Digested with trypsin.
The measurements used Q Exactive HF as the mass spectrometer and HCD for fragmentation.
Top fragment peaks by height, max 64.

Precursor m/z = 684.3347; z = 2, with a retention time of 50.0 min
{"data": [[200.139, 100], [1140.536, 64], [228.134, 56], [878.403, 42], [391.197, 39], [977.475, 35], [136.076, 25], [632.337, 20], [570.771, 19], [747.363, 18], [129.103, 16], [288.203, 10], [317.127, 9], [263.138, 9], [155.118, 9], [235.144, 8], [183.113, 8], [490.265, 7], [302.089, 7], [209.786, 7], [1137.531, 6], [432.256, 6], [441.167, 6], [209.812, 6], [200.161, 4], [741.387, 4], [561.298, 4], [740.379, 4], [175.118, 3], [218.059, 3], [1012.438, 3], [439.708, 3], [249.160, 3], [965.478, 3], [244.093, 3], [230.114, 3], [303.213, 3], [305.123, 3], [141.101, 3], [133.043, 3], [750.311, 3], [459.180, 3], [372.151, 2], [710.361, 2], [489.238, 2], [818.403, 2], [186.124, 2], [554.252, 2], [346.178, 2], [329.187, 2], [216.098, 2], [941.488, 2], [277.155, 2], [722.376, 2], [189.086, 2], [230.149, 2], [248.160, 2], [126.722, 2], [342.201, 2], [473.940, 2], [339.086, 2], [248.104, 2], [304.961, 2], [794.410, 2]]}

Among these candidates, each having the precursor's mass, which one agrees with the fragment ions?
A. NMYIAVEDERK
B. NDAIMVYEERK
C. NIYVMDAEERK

C
Matched fragment ions of the b and y series: 2 for A, 3 for B and 14 for C.

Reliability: 99%
Fragment ions:
| m/z | ion |
|---|---|
| 129.103 | y_1-18 |
| 136.076 | Imm-Y |
| 200.139 | a_2 |
| 228.134 | b_2 |
| 235.144 | int. YV-28 |
| 249.160 | int. IY-28 |
| 263.138 | int. YV |
| 277.155 | int. IY |
| 303.213 | y_2 |
| 391.197 | b_3 |
| 432.256 | y_3 |
| 439.708 | y_7(2+) |
| 489.238 | y_8(2+) |
| 490.265 | b_4 |
| 561.298 | y_4 |
| 570.771 | y_9(2+) |
| 632.337 | y_5 |
| 747.363 | y_6 |
| 878.403 | y_7 |
| 977.475 | y_8 |
| 1140.536 | y_9 |